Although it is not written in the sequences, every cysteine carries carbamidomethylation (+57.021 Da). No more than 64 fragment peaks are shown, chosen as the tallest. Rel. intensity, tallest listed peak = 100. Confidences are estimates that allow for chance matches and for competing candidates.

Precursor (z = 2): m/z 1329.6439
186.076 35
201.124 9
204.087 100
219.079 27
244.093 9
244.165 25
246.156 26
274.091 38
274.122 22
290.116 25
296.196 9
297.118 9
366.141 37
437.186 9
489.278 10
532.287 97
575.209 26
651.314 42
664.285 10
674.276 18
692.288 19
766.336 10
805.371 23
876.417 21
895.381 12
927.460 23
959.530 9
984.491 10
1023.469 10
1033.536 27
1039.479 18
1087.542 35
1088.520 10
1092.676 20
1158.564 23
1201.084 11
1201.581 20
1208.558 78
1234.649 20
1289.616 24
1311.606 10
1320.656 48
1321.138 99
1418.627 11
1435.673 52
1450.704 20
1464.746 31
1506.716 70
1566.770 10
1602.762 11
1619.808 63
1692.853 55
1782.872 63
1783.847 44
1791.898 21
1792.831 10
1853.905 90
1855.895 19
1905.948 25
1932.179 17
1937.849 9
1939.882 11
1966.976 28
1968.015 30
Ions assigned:
parent-17(2+)	1321.138
y16	1853.905
y10	1208.558
y13	1506.716
y15	1782.872
y14	1619.808
y12	1435.673
parent-18(2+)	1320.656
y5	651.314
y17	1966.976
y18(2+)	1033.536
b5-18	575.209
y2	246.156
b7	805.371
y16(2+)	927.460
b8	876.417
y21(2+) M+1	1201.581
b13	1450.704
b6	692.288
b9	1039.479
b6-18	674.276
y7	895.381
y14-17	1602.762
y21(2+)	1201.084
y6	766.336
y8	1023.469
b3-18	297.118
Putative peptide: EQGYDVIAYLANIGQKEDFEEAR
Conf.: confident
Runners-up: -
Modified residues: none; Calculated monoisotopic mass: 2657.2609 Da; Explained intensity: 51%; Backbone bonds with an ion: 14 of 22; From protein: Argininosuccinate synthase (ASS1, P00966); Position in protein: 26-48; Measured neutral mass: 2657.273 Da; Order taken from the database: E1-Q2, G3-D5, N12-I13, G14-Q15, F19-E21, A22-R23

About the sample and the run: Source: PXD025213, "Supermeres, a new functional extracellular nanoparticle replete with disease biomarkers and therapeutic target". This one is from Homo sapiens. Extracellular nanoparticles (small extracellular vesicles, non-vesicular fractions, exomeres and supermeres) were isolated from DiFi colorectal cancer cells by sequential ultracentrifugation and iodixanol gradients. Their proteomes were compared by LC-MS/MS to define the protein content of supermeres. Ultracentrifugation and iodixanol gradient isolation, RIPA lysis, SDS-PAGE gel run-in, in-gel trypsin digestion, C18 nanoLC 180 min gradient, Q Exactive Plus data-dependent MS/MS. Enzyme used for proteolysis: trypsin. Spectra were acquired by HCD fragmentation; the instrument was Q Exactive Plus.